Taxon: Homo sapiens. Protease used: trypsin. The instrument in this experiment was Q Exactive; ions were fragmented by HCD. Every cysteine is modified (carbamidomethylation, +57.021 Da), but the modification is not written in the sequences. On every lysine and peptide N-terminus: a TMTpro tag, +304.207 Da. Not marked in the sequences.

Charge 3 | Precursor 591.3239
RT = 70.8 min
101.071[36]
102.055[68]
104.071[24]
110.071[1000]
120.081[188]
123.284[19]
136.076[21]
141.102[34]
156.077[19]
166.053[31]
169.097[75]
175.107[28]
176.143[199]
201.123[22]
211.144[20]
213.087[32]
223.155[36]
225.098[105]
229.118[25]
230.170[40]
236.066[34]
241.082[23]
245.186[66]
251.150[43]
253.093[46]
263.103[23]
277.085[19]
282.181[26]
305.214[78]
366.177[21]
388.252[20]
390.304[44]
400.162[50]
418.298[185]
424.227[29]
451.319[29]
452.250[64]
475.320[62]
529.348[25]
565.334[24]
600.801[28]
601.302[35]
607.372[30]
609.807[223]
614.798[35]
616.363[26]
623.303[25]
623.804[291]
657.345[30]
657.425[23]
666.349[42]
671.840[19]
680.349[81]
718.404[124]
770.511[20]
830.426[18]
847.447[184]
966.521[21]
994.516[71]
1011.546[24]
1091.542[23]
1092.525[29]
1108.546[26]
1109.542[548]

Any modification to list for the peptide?
No, none.

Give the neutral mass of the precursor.
1770.950 Da, the result of (m/z minus 1.00728) times 3.

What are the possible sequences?
IGDQEFDHLPALL
Certainty: very high

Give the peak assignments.
101.07 [immonium Q], 102.06 [immonium E], 110.07 [immonium H], 120.08 [immonium F], 141.10 [int. PA-CO], 169.10 [int. PA], 211.14 [int. LP], 223.16 [int. HL-CO], 225.10 [int. DH-CO], 245.19 [y2], 251.15 [int. HL], 253.09 [int. DH], 263.10 [int. FD], 282.18 [int. LPA], 305.21 [tag ion], 366.18 [int. DHL], 390.30 [a1], 400.16 [int. FDH], 418.30 [b1], 475.32 [b2], 614.80 [b8-H2O^2], 623.80 [b8^2], 680.35 [b9^2], 718.40 [b4], 830.43 [b5-NH3], 847.45 [b5], 966.52 [a6], 994.52 [b6], 1091.54 [b7-H2O], 1092.53 [b7-NH3], 1109.54 [b7]

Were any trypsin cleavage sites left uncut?
No missed sites.

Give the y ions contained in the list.
y2.

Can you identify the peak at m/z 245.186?
m/z 245.186 corresponds to y2, i.e. the last 2 residues (LL), charge 1+.